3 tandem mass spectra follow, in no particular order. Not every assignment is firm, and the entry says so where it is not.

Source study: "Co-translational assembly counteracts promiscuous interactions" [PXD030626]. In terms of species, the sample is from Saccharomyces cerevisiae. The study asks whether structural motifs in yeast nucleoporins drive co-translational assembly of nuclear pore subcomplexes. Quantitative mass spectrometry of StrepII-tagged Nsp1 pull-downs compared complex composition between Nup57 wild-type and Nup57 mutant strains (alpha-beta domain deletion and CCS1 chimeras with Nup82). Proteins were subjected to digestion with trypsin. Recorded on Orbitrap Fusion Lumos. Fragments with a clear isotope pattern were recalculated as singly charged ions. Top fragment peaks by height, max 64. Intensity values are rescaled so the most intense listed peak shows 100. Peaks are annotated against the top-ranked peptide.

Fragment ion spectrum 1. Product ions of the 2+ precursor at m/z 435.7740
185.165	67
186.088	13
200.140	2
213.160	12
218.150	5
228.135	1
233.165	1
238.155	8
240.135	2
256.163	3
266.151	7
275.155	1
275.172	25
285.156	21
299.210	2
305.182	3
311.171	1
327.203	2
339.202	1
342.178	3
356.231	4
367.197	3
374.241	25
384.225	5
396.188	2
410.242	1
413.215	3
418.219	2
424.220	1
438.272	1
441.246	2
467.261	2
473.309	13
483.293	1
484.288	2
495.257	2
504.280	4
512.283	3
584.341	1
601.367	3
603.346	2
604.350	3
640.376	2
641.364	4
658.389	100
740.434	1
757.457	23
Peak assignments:
- 218.150: y2
- 275.172: y3
- 374.241: y4
- 473.309: y5
- 601.367: y6
- 658.389: y7
- 757.457: y8
- 213.160: b2
- 200.140: y2-H2O
- 356.231: y4-H2O
- 584.341: y6-NH3
- 641.364: y7-NH3
- 740.434: y8-NH3
- 185.165: a2
- 186.088: int GQ
- 228.135: int QV
- 256.163: int VVG
- 285.156: int VGQ
- 327.203: int QVV
- 384.225: int VGQV
Top candidate: LVGQVVGAK, 0.99

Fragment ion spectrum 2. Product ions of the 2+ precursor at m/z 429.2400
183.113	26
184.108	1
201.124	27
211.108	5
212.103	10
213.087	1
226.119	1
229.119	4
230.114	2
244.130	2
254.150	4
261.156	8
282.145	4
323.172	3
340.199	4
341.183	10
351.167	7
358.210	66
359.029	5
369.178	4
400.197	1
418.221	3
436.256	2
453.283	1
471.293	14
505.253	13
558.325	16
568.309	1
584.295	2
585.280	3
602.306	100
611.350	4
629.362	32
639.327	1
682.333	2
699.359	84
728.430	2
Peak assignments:
- 261.156: y2
- 358.210: y3
- 471.293: y4
- 558.325: y5
- 629.362: y6
- 728.430: y7
- 229.119: b2
- 244.130: y2-NH3
- 340.199: y3-H2O
- 341.183: y3-NH3
- 453.283: y4-H2O
- 611.350: y6-H2O
- 211.108: b2-H2O
- 282.145: b3-H2O
- 369.178: b4-H2O
- 201.124: a2
- 184.108: int PN-CO
- 212.103: int PN
Top candidate: EVASLPNK, 0.98

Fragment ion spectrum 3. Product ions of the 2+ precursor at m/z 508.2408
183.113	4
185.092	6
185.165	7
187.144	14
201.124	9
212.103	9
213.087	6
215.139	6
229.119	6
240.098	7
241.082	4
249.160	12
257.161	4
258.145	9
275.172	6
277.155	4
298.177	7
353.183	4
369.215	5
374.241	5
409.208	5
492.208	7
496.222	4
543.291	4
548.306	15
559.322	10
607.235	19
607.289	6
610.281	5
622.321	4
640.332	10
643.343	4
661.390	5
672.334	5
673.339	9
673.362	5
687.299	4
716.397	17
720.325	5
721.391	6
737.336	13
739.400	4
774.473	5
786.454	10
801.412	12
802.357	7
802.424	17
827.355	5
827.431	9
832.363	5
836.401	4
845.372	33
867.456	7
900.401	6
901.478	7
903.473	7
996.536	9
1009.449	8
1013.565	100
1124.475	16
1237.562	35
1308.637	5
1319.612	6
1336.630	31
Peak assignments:
- 409.208: y3
- 687.299: y5
- 845.372: y7
- 607.289: b6
- 827.355: y7-H2O
Top candidate: AVGTYDFDK, 0.75